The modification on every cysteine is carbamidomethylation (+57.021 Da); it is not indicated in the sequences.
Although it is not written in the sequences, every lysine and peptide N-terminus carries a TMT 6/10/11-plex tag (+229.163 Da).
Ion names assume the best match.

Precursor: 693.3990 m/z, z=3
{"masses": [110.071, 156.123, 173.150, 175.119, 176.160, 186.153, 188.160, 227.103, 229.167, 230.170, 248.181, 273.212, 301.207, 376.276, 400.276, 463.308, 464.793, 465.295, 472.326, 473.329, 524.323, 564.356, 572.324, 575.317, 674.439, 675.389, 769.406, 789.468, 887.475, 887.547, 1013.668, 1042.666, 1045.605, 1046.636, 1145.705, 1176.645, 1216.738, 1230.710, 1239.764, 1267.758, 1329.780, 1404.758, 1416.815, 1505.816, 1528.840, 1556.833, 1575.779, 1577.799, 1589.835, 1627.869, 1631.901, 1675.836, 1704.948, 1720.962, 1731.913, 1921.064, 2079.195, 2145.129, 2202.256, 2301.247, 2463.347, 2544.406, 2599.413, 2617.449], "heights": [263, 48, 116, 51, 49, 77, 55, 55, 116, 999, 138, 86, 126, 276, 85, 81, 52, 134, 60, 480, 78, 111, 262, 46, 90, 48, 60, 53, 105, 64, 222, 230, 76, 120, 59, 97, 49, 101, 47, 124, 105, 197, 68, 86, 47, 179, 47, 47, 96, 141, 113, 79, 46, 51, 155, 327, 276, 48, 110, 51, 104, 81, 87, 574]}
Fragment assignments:
ion	m/z
intact tag	230.170
y1	376.276
b9	1404.758
b7	1176.645
b11	1589.835
y4	674.439
b6	1045.605
y5	789.468
y12	1720.962
Peptide: QGKEGSMIDANLK (0.90)
Calculated monoisotopic mass: 2077.1810 Da; Order not fixed by the main ion series: G2-S6, A10-N11

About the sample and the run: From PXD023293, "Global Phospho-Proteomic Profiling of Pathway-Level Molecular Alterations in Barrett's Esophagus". The biological source of the sample is Homo sapiens. Recorded for this sample: material: esophageal biopsy; multiplexed: Barrett's esophagus, paired adjacent normal and non-Barrett's control biopsies. Protease: trypsin. The measurements were made on Q Exactive HF-X. These are deconvoluted peaks, so an ion of higher charge, the precursor included, can appear at its 1+ m/z.